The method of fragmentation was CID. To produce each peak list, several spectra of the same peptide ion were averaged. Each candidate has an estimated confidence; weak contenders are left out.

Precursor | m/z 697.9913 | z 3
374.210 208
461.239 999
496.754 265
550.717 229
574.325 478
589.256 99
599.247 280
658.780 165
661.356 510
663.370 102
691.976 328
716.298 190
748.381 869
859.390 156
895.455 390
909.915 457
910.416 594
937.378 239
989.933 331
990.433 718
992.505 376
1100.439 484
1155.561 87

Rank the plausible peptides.
IC(+57.02)TYFHDYPFSSLSAAGR (prob. 99%)

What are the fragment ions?
374.210 y4 | 461.239 y5 | 496.754 y10^2+ | 550.717 b8^2+ | 574.325 y6 | 599.247 b9^2+ | 661.356 y7 | 691.976 precursor-H2O^3+ | 716.298 b11^2+ | 748.381 y8 | 859.390 y15^2+ | 895.455 y9 | 909.915 y16^2+ | 910.416 y16^2+ M+1 | 937.378 b7 | 989.933 y17^2+ | 990.433 y17^2+ M+1 | 992.505 y10 | 1100.439 b8 | 1155.561 y11

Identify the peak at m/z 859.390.
It is y15^2+ at m/z 859.390: the last 15 residues (YFHDYPFSSLSAAGR), charge 2+.

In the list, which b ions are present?
b7, b8, b9 and b11.

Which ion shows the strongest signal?
The m/z 461.239 peak is y5, meaning the last 5 residues (SAAGR), charge 1+.

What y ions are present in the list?
y4, y5, y6, y7, y8, y9, y10, y11, y15, y16 and y17.